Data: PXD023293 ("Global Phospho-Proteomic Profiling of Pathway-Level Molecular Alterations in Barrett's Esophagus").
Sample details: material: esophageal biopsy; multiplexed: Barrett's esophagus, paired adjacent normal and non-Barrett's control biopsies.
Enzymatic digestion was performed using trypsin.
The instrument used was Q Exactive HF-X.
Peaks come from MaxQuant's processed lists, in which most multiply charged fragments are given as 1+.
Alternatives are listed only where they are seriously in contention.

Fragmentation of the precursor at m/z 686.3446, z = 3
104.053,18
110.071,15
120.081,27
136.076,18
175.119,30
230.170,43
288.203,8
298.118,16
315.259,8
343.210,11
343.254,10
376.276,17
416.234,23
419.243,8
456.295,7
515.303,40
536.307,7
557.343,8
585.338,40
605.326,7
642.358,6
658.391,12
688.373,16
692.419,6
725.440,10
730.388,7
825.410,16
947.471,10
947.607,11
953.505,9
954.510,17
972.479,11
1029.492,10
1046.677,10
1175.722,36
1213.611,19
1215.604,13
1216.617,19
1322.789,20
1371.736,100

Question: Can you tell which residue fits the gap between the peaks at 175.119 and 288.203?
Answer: Delta = 113.084; match: leucine or isoleucine (L/I) (residue mass 113.084).

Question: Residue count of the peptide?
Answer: 16 residues long.

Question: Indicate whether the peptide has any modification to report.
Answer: Yes. The peptide carries the following: a TMT 6/10/11-plex tag on the N-terminus.

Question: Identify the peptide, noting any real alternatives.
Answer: {"[+229.1629]-ADVPLNDMFGYSTELR": "confident"}

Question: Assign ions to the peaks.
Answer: 230.170 -> intact tag, 515.303 -> b3+, 175.119 -> y1+, 120.081 -> imm F, 416.234 -> b2+, 136.076 -> imm Y, 104.053 -> imm M, 954.510 -> b7+, 825.410 -> y7+, 972.479 -> y8+, 725.440 -> b5+, 288.203 -> y2+, 605.326 -> y5+

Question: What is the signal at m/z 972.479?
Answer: Ion y8+ is the peak at m/z 972.479: the last 8 residues (FGYSTELR), charge 1+.